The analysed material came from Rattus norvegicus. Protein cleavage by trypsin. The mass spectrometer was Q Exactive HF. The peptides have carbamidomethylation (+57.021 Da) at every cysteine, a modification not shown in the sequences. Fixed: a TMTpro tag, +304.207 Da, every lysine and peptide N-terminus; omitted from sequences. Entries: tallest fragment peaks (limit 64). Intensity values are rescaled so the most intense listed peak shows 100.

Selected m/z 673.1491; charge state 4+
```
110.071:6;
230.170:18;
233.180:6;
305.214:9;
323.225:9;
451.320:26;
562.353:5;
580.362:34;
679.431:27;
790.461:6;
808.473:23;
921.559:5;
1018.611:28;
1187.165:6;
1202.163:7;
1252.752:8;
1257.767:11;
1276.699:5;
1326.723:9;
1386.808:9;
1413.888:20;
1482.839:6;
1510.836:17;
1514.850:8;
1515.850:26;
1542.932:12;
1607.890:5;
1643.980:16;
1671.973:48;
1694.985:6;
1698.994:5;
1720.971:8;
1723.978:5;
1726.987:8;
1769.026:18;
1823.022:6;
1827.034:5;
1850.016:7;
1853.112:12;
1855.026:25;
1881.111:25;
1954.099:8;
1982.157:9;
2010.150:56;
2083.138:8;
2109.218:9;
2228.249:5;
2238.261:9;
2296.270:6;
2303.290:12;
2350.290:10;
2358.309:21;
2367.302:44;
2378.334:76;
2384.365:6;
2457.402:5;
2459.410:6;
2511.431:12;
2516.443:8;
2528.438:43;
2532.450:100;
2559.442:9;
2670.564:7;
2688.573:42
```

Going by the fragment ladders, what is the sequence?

At charge 4+, a precursor m/z of 673.1491 gives a neutral mass of 2688.567 Da.

y ladder (C-terminus first), start = water + proton (19.018):
y1 451.320: +432.302 = K(+304.21)
y2 580.362: +129.042 = E
y3 679.431: +99.069 = V
y4 808.473: +129.042 = E
y5 921.559: +113.086 = L/I
y6 1018.611: +97.052 = P
y8 1276.699: +258.088 = tentatively E + E
Delta (MH+ - last y): 1412.88 = a gap of unknown composition

With a proton (1.007) as the starting point, the b ladder from the N-terminus reads:
b? 1413.888: +1412.881 = a gap of unknown composition
b? 1542.932: +129.044 = E
b? 1671.973: +129.041 = E
b? 1769.026: +97.053 = P

That gives [gap 1412.881]EEPLEVEK; these steps do not settle the rest. L is written for L/I.

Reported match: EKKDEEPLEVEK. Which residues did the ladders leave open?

The gap of 1412.881 is [+304.2071]-EK[+304.2071]K[+304.2071]D, calculated 1412.881.
The peptide's calculated mass is 2688.569 Da.

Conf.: 0.99
Fragment matches: {"b6": 1671.973, "y2": 580.362, "y6": 1018.611, "y3": 679.431, "y1": 451.320, "y4": 808.473, "b4": 1413.888, "b7": 1769.026, "a6": 1643.980, "b5": 1542.932, "tag ion": 305.214, "y4-H2O": 790.461, "y5": 921.559, "y8": 1276.699, "y2-H2O": 562.353}